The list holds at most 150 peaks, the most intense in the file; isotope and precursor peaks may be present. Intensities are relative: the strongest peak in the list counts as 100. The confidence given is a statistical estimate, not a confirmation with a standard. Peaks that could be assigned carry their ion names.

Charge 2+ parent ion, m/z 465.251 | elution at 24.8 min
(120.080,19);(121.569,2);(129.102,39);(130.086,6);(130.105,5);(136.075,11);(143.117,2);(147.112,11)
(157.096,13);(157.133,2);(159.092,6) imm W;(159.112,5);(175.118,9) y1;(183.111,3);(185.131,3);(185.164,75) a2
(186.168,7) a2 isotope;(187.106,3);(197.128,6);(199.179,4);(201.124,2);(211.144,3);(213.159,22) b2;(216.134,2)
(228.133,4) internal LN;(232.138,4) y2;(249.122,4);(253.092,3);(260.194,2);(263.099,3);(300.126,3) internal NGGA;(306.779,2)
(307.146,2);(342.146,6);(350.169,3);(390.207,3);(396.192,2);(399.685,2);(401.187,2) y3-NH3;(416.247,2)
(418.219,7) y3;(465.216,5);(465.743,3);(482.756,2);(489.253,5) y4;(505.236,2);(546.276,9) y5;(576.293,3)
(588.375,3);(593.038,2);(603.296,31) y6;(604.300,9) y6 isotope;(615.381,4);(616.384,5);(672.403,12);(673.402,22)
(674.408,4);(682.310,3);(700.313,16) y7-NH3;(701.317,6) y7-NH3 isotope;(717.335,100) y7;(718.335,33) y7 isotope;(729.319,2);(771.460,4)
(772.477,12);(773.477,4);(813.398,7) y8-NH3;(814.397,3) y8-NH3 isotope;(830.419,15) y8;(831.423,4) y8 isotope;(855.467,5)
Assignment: VLNGGAWGR
ID confidence: 0.99
Modified residues: none; Monoisotopic mass: 928.4879 Da; Bonds covered: 8 of 8; Protein match: Cullin-5 (cul-5, Q23639); Residues: 511-519; Protein's organism: Caenorhabditis elegans

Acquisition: The analysed material came from Caenorhabditis elegans. Proteolysis: trypsin. Instrument: Orbitrap Exploris 480, HCD.